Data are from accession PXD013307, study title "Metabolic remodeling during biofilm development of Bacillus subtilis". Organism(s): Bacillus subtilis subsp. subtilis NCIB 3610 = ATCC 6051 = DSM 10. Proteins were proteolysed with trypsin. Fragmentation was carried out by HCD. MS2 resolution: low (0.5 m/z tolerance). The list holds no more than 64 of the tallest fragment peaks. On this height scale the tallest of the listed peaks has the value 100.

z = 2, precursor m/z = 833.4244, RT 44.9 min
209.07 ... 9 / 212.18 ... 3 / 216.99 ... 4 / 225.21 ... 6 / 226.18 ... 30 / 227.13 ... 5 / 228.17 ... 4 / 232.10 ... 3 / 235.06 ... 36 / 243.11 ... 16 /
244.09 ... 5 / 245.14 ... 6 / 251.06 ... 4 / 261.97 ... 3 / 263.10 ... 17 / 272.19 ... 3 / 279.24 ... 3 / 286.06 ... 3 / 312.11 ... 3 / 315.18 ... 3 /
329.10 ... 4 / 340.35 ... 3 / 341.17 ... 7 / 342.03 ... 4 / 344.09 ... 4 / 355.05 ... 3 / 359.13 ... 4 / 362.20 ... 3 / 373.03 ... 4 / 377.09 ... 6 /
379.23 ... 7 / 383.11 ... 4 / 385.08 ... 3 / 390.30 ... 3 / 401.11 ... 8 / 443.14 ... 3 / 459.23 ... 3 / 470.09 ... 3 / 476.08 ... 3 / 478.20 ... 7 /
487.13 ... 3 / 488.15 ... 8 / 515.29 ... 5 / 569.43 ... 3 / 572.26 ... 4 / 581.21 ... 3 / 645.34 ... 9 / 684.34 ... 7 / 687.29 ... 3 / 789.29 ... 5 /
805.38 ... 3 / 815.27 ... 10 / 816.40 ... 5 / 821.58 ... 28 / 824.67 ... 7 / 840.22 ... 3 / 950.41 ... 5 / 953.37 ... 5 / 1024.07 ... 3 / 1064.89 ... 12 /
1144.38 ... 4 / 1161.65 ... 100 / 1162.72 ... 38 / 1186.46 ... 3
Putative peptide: DFNKPNEPFVVFGR
P(correct): 0.99
Molecular formula: C78H112N20O21; Calculated monoisotopic mass: 1664.8311 Da; Precursor mass error: +1.9 ppm; Backbone bonds with an ion: 9 of 13; Source protein: Streptothricin acetyltransferase A (satA, P37506); Residues: 12-25; Neutral mass: 1664.834 Da; Stretches of unproven order: D1-F2, P8-V10, G13-R14
What each peak is: y2 (232.10); y3 (379.23); y4 (478.20); y7 (821.58); y8 (950.41); y9 (1064.89); y10 (1161.65); y11++ (645.34); b2 (263.10); b3 (377.09); y3-NH3 (362.20); b2-H2O (245.14); b3-H2O (359.13); b4-H2O (487.13); b4-NH3 (488.15); a2 (235.06); y10 M+1 (1162.72)